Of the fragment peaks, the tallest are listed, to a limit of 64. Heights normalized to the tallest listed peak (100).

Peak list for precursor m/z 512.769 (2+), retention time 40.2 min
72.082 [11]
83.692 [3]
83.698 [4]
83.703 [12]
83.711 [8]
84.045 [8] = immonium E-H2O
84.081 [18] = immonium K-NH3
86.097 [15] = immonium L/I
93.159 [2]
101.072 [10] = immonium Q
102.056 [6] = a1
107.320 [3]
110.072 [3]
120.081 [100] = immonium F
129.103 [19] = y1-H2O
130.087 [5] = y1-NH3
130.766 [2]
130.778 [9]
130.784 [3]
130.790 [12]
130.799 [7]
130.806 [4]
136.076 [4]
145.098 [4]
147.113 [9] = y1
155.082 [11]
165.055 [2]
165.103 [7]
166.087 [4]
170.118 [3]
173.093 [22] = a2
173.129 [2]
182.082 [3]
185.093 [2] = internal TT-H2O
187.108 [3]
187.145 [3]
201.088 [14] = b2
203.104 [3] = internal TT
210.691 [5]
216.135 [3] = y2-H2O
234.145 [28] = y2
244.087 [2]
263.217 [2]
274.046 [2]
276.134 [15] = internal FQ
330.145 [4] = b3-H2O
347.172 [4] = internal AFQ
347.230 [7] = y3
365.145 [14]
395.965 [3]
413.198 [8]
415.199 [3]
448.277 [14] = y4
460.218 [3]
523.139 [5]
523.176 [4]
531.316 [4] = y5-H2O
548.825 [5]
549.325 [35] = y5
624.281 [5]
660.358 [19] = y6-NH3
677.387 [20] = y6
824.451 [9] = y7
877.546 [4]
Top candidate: EAFQTTISK
Match confidence: high
Modified residues: none; Elemental formula: C45H73N11O16; Calculated mass: 1023.5237 Da; Intensity explained: 67%; Cleavages seen: 7 of 8; Protein match: Proteasome activator complex subunit 2 (PSME2, Q9UL46); Location: 158-166; Organism: Homo sapiens; Precursor neutral mass: 1023.523 Da

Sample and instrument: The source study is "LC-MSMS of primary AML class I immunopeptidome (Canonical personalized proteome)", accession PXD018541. Source species: Homo sapiens. Sample details: material: leukemic blasts; clinical group: acute myeloid leukemia; extract: MHC class I peptides. Proteolytic digestion was not part of the sample preparation. Data acquired on Q Exactive HF.